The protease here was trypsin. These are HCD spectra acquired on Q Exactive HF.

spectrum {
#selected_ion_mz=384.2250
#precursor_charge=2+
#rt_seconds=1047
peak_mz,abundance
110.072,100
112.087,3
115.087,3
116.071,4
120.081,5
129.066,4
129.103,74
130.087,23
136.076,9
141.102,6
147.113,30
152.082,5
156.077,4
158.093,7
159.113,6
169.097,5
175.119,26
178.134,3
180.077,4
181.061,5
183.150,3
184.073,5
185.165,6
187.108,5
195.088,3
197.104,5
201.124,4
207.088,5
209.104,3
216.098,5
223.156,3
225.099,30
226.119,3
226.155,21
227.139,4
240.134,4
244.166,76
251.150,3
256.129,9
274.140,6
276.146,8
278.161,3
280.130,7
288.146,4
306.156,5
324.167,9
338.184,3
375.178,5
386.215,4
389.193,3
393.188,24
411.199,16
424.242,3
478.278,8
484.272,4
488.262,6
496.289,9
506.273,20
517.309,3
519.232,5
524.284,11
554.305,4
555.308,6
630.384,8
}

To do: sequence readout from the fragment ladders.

Precursor m/z 384.2250 at 2+ works out to 766.435 Da neutral mass.

Take water plus a proton (19.018) as the start and read the y series from the C-terminus:
y1 147.113: +128.095 = K
y2 244.166: +97.053 = P
y? 630.384: +386.218 = a gap (residues unknown)
From: last y ion; to: whole peptide (MH+); difference: 137.06 = H

b ions in order from the N-terminus, measured from a proton (1.007):
b2 225.099: +224.092 = a gap that fits H + S (order open)
b3 324.167: +99.068 = V
b4 411.199: +87.032 = S
b5 524.284: +113.085 = L/I
From the final b ion to the whole peptide (MH+ minus water): 225.15 = a gap that fits K + P (order open)

Between the cleavages of b 225.099 and y 630.384, by the precursor mass: 87.03 = S

The peptide matched here is HSVSLPK; its mass is calculated as 766.434 Da. The mass differences alone cannot distinguish L from I.

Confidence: almost certain
Ion assignments:
110.07,immonium H
244.17,y2
129.10,y1-H2O
147.11,y1
225.10,b2
393.19,b4-H2O
130.09,y1-NH3
226.16,y2-H2O
506.27,b5-H2O
411.20,b4
524.28,b5
324.17,b3
496.29,a5
256.13,SVS-H2O internal
630.38,y6
159.11,SV-CO internal
274.14,SVS internal
169.10,SV-H2O internal
197.10,a2
306.16,b3-H2O
187.11,SV internal
207.09,b2-H2O
227.14,y2-NH3
201.12,SL internal